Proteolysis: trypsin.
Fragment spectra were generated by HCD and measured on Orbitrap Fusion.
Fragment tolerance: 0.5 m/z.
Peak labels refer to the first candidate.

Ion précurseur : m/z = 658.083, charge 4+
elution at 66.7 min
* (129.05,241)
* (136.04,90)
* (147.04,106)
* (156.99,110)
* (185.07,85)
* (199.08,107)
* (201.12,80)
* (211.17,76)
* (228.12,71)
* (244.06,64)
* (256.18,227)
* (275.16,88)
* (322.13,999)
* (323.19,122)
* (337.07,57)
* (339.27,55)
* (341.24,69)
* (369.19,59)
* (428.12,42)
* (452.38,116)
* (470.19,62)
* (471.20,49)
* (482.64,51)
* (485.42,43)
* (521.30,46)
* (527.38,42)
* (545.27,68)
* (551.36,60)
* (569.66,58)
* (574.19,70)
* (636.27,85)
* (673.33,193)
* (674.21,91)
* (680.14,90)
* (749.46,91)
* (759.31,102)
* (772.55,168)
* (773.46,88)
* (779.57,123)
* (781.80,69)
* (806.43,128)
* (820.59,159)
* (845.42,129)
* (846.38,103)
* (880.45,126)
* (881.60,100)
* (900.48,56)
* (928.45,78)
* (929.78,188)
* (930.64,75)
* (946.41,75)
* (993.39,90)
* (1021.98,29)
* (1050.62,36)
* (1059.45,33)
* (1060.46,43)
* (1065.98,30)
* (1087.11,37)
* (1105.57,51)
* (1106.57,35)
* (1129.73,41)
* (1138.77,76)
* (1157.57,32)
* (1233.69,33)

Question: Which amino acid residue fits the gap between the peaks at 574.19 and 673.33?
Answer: A gap of 99.14 fits valine (V), residue mass 99.07.

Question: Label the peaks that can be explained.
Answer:
y1-H2O: 129.05
immonium Y: 136.04
y1: 147.04
b5-NH3: 470.19
y5: 521.30
b6: 574.19
y6: 636.27
b7: 673.33
b7+i: 674.21
y7: 749.46
y14(2+) or b8: 772.55
y8: 806.43
b16(2+): 820.59
b10: 900.48
y18(2+): 929.78

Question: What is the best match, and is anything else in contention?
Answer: TRDGGSVVGASVFYKDIAGLDTEGSK, almost certain, 99%

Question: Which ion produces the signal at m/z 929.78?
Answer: m/z 929.78 is labelled y18(2+), which refers to the last 18 residues (GASVFYKDIAGLDTEGSK), charge 2+.

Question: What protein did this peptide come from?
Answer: C-Jun-amino-terminal kinase-interacting protein 4 (Spag9, Q58A65), residues 700 to 725.

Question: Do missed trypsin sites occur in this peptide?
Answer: 2 in total, after R2 and K15.

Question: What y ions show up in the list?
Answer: y1, y5, y6, y7, y8 and y18.